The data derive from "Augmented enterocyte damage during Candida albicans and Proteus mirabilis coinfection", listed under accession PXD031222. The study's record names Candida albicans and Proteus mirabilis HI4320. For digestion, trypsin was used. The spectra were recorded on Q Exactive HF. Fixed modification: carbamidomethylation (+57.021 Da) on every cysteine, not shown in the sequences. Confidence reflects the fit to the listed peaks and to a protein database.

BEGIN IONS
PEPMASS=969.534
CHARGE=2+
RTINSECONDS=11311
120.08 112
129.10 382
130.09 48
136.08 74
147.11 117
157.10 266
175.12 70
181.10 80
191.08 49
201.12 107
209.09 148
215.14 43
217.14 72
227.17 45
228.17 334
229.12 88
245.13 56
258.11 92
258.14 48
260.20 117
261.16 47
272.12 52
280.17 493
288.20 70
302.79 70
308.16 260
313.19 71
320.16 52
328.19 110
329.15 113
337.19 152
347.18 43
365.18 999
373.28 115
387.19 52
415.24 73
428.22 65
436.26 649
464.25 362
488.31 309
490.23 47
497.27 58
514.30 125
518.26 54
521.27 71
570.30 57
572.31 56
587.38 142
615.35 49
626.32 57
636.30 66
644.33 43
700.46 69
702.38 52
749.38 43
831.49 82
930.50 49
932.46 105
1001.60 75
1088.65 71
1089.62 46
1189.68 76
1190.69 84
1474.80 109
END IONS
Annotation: 147.11 = y1, 260.20 = y2, 373.28 = y3, 488.31 = y4, 587.38 = y5, 700.46 = y6, 831.49 = y7, 1001.60 = y9, 1088.65 = y10, 1189.68 = y11, 1474.80 = y14, 209.09 = b2, 308.16 = b3, 365.18 = b4, 464.25 = b5, 521.27 = b6, 636.30 = b7, 749.38 = b8, 129.10 = y1-H2O, 130.09 = y1-NH3, 191.08 = b2-H2O, 347.18 = b4-H2O, 181.10 = a2, 280.17 = a3, 337.19 = a4, 436.26 = a5, 157.10 = internal-VG, 201.12 = internal-DL-CO, 215.14 = internal-LT, 217.14 = internal-LM-CO, 227.17 = internal-LL, 229.12 = internal-DL, 245.13 = internal-LM, 258.14 = internal-SGL, 272.12 = internal-VGD, 313.19 = internal-VGVG, 328.19 = internal-LVD, 329.15 = internal-GVGD, 387.19 = internal-GDLT, 415.24 = internal-GLML, 1190.69 = y11 M+1
Top candidate: [Gln->pyro-Glu]-QPVGVGDLTSGLMLVDLLK
ID confidence: 0.99
Molecular formula: C87H148N20O27S
Observed mass: 1937.053 Da
Residues the ladder does not order: Q1-P2, G11-L12